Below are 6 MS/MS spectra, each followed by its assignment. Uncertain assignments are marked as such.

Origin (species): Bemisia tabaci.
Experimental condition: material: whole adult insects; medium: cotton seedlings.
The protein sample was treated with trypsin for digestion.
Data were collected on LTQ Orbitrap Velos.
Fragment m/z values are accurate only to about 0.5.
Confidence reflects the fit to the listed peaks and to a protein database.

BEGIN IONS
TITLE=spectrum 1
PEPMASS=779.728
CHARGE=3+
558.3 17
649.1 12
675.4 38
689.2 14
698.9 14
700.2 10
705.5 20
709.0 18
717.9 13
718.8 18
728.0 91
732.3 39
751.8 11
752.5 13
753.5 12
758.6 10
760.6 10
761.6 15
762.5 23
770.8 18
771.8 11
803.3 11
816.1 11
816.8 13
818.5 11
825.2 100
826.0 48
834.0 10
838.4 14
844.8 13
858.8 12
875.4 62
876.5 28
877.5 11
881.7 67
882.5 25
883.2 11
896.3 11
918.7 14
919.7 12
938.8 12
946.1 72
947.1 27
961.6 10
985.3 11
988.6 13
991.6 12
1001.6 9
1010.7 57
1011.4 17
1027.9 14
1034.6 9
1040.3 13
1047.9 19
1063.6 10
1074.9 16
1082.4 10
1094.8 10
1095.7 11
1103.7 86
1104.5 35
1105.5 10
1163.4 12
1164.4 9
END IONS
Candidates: {"MGEEELPELIWIGLFGGTVPK plus a sodium ion in place of a proton (+21.982 Da), site not determined": "90%"}
Neutral mass: 2336.162 Da
Ion assignments: y15++ (825.2), y20++ (1103.7), y17++ (946.1), y16++ (881.7), y9 (875.4), y18++ (1010.7), b12++ (732.3), b11++ (675.4), y9 13C (876.5), y7 (705.5), y6 (558.3), b6 (689.2), y10 (988.6), b10 (1163.4), y8 (818.5), b13++ (760.6), b10 13C (1164.4)

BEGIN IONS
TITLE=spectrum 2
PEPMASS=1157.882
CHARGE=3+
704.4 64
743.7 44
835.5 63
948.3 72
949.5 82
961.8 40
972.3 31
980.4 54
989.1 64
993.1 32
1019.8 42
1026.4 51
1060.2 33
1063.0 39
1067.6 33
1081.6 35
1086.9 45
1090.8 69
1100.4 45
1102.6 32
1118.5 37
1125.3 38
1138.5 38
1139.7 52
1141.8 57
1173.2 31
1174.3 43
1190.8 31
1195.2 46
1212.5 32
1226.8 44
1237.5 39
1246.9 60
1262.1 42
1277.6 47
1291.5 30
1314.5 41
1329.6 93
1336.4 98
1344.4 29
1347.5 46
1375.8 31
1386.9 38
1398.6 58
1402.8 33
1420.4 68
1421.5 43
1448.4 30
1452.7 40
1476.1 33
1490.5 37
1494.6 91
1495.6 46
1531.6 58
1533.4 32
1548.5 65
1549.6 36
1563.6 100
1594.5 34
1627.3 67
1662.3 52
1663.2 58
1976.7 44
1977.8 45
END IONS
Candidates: {"TTTNEELEEMLEQGNSAVFTQGIIMETQQAK via the M+1 peak": "80%", "something unlisted": "20%"}
Neutral mass: 3470.624 Da (M+1 peak)
Ion assignments: b28++ (1563.6), y13 (1494.6), y8 (948.3), y20++ (1090.8), b12 (1420.4), b29++ (1627.3), b13 (1548.5), y6 (704.4), b18++ (989.1), y7 (835.5), y25++ (1398.6), y19++ (1026.4), y23++ (1277.6), y12 (1347.5), y13 13C (1495.6), b18 13C (1977.8), b18 (1976.7), b12 13C (1421.5), b23++ (1262.1), y18++ (961.8), y10 (1118.5), b13 13C (1549.6), y22++ (1212.5), b26++ (1448.4), b11 (1291.5)

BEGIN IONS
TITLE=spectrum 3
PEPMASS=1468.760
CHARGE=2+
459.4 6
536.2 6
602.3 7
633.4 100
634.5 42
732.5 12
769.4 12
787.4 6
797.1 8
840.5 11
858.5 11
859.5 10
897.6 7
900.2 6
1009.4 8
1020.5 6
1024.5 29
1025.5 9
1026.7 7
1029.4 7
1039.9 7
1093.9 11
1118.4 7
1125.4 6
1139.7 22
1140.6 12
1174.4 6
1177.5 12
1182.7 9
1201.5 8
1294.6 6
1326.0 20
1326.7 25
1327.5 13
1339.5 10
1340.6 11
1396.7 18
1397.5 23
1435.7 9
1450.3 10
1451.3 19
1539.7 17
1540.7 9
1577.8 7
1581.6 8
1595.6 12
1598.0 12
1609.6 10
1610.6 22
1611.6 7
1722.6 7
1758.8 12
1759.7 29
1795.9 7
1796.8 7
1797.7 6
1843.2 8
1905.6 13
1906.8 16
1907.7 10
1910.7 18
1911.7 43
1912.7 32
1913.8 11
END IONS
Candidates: {"YKLEGPVAGN(deam)FYQAAWDEYVPILYK via the M+1 peak": "60%", "YKLEGPVAGNFYQAAWDEYVPILYK via the M+2 peak": "30%"}
Neutral mass: 2935.505 Da (M+1 peak)
Ion assignments, assuming the first: y5 (633.4), b17 (1911.7), y5 13C (634.5), b17 13C (1912.7), y8 (1024.5), b15 (1610.6), y9 (1139.7), y11 (1396.7), b14 (1539.7), y15 13C (1906.8), y15 (1905.6), y6 (732.5), b11 (1177.5), y14 (1758.8), b7-H2O (769.4), y13 (1595.6), y9 13C (1140.6), b8 (858.5), b8-H2O (840.5), b12 (1340.6), b14 13C (1540.7), y8 13C (1025.5), y21++ (1201.5), y13-H2O (1577.8), b15 13C (1611.6), y17++ (1039.9), b9-H2O (897.6), y4 (536.2), b7 (787.4)

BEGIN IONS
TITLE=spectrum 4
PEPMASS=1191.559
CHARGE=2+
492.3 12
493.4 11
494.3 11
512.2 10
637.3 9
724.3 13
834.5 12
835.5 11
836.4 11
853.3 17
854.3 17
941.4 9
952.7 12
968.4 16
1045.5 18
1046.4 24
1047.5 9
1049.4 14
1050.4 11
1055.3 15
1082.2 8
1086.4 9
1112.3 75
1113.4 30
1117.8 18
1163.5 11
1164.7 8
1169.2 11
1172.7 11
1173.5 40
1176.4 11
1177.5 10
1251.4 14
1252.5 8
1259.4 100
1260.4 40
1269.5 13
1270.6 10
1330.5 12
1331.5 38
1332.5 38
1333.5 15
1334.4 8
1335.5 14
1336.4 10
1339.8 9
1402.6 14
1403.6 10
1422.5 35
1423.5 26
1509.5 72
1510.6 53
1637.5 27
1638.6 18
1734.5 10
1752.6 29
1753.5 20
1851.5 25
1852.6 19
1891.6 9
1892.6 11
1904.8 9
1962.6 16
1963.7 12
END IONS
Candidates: {"ETVTVVDGASYFGSDESFAMIR via the M+1 peak": "99%"}
Calculated mass: 2380.0893 Da | Neutral mass: 2381.103 Da (M+1 peak) | Order taken from the database: E1-V5, G8-A9, M20-R22
Ion assignments: y11 (1259.4), y10 (1112.3), y13 (1509.5), y13 13C (1510.6), y11 13C (1260.4), y12 (1422.5), y10 13C (1113.4), y16 (1752.6), y15 (1637.5), y12 13C (1423.5), y17 (1851.5), y16 13C (1753.5), y17 13C (1852.6), y15 13C (1638.6), y7 (853.3), b19 (1962.6), y8 (968.4), y9 (1055.3), b12-H2O (1251.4), b12 (1269.5), y6 (724.3), b19 13C (1963.7), b18 13C (1892.6), b12 13C (1270.6), b5-H2O (512.2), b18 (1891.6), y5 (637.3), b10-H2O (941.4), b12-H2O 13C (1252.5)

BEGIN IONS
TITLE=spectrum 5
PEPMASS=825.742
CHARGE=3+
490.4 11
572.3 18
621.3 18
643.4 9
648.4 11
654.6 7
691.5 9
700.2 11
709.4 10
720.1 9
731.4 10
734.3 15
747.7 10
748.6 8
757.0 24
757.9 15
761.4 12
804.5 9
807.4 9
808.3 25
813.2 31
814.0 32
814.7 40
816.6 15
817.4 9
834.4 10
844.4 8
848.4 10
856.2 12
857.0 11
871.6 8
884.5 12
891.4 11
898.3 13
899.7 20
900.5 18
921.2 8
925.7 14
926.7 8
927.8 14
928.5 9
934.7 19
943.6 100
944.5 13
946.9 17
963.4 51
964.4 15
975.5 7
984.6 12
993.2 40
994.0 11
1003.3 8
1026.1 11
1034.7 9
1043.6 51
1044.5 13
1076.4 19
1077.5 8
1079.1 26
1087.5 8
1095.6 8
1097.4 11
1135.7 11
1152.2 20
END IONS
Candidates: {"GGGFATVSSSYKEQLN(deam)NLMTTLR": "80%", "GGGFATVSSSYKEQLNN(deam)LMTTLR": "20%"}
Neutral mass: 2474.204 Da
Ion assignments, assuming the first: y16++ (943.6), y18++ (1043.6), y8 (963.4), y17++ (993.2), b16++ (814.7), y13++ (813.2), y19++ (1079.1), b15++ (757.0), y9 (1076.4), b7-H2O or b12++ (572.3), y5 (621.3), y8 13C (964.4), y6 (734.3), b18++ (927.8), y4 (490.4), b14++ (700.2), y7 (848.4), y12++ (731.4), y9 13C (1077.5), b17++ (871.6)

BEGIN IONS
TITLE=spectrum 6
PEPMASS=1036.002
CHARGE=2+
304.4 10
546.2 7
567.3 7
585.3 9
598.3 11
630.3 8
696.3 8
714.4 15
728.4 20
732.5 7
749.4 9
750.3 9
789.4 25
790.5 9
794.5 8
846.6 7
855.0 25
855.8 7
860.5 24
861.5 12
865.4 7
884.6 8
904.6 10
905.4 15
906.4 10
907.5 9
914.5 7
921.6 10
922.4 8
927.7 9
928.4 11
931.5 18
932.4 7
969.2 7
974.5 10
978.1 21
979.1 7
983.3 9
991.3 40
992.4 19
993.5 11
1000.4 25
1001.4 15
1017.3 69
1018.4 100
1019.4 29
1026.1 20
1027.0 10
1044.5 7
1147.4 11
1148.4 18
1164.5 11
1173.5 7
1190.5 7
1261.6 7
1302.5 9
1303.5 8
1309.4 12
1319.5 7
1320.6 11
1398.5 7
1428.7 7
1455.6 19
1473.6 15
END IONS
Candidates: {"DFVYNEEELAAGKNEITK via the M+1 peak": "99%"}
Calculated mass: 2068.9953 Da | Neutral mass: 2069.989 Da (M+1 peak) | Order taken from the database: Y4-E6, K13-K18
Ion assignments: y15++ (855.0), y7 (789.4), y8 (860.5), y17++ (978.1), y9 (931.5), y6-H2O (714.4), y8 13C (861.5), b12-H2O (1320.6), y16++ (904.6), y7 13C (790.5), y12 (1302.5), y12 13C (1303.5), y9 13C (932.4), y10 (1044.5), y6 (732.5), y9-NH3 (914.5), y17-H2O++ (969.2), y11 (1173.5)